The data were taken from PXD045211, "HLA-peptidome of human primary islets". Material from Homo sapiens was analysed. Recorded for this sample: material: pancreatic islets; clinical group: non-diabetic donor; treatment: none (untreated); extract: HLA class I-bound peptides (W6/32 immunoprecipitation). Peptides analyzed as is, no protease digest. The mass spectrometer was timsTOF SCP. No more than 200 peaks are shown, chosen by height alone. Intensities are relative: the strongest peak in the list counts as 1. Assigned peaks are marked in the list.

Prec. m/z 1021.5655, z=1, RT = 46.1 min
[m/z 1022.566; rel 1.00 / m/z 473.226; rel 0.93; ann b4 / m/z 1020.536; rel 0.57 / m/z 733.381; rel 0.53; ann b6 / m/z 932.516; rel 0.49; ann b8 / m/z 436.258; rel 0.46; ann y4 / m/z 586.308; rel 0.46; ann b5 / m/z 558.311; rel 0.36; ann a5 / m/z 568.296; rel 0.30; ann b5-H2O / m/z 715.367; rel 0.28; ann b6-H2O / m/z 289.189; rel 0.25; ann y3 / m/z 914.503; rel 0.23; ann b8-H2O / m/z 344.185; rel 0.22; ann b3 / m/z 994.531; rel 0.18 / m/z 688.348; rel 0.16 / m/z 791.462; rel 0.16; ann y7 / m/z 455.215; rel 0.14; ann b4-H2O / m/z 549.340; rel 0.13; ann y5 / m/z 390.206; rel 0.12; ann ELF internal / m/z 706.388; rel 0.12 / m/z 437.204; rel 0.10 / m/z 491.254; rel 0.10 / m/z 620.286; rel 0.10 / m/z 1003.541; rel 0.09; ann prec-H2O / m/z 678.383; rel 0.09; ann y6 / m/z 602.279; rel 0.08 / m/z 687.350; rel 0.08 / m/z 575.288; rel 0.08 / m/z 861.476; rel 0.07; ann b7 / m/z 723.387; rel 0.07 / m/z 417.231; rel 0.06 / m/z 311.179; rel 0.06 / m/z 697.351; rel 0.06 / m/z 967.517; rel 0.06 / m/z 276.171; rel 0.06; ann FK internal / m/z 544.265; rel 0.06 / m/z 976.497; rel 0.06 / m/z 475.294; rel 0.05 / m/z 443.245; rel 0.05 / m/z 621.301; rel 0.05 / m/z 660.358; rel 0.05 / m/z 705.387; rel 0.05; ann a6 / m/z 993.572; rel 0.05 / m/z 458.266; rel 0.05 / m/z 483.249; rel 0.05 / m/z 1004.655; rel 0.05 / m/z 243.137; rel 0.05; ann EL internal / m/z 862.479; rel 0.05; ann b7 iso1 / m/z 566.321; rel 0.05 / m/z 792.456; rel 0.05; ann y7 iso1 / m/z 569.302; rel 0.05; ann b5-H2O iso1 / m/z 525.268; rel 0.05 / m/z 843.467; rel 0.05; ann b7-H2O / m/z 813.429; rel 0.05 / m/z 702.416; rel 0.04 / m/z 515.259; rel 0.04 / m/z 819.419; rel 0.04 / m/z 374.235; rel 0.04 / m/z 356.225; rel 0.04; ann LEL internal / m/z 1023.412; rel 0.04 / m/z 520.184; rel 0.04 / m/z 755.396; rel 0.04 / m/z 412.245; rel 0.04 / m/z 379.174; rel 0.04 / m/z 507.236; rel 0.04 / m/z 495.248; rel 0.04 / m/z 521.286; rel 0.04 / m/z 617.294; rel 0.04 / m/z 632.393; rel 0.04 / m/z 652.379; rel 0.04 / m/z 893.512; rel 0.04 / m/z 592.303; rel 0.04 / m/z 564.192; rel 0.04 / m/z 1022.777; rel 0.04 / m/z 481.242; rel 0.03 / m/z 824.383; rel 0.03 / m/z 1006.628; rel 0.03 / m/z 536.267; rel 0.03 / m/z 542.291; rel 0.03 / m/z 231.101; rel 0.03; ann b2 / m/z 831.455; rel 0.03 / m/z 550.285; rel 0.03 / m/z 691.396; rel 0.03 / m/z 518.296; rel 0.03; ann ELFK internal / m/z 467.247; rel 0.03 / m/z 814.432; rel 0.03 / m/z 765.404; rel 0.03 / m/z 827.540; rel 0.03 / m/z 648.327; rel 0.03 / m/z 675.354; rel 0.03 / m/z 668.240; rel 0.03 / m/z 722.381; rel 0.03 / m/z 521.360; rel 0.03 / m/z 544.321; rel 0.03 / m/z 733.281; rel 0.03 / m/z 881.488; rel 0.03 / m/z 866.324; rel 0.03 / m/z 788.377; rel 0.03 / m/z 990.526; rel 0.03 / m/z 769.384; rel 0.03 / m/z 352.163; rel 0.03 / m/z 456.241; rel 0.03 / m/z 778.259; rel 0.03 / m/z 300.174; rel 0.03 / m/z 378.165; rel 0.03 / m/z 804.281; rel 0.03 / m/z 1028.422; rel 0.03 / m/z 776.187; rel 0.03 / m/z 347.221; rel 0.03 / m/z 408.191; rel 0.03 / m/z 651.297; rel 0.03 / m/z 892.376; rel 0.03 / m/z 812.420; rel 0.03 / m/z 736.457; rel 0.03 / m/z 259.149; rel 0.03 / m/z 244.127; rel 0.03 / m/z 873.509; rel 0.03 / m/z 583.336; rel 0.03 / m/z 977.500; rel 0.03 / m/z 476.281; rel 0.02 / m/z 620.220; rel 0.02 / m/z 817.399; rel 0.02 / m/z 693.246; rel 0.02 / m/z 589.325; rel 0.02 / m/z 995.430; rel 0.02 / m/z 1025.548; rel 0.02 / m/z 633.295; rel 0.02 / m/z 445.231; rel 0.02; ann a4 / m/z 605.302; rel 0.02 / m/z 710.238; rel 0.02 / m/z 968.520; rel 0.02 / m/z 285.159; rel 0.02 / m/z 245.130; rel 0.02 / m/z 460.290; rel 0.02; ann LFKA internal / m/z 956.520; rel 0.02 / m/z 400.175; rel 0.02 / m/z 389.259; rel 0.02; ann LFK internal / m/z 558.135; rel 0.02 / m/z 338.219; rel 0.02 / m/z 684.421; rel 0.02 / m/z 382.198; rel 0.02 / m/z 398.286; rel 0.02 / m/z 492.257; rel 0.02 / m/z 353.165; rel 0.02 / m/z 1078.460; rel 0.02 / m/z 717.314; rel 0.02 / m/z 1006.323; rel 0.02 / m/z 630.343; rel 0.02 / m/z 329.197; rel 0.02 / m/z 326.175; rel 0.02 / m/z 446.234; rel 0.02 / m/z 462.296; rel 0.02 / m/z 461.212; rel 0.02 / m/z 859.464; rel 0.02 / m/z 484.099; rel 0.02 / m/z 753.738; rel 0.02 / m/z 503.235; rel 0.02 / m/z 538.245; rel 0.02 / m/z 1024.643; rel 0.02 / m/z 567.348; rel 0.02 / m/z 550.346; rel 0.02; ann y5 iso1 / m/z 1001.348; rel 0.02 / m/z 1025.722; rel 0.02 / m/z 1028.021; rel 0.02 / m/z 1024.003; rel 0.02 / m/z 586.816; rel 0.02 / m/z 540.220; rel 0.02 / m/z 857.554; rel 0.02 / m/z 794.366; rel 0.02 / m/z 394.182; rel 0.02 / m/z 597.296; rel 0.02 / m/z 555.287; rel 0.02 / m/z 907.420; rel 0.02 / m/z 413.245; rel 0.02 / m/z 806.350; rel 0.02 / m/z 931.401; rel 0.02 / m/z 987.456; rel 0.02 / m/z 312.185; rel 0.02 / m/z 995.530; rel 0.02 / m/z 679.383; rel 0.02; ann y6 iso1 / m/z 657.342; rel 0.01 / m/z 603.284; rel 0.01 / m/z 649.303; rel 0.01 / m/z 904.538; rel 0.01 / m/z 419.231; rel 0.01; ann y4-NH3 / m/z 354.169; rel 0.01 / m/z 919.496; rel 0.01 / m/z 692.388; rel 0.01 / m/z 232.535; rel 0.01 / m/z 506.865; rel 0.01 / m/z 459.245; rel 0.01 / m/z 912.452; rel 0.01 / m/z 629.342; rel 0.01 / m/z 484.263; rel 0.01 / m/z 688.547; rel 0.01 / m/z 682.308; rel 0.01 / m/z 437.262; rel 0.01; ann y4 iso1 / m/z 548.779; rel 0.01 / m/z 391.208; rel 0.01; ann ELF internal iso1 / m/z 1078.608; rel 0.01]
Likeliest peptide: TELELFKAA
Estimated confidence: 99%
Close rivals: n/a
Modifications: none
Elemental formula: C47H76N10O15
Intensity explained: 46%
Backbone bonds with an ion: 7 of 8
Species: Homo sapiens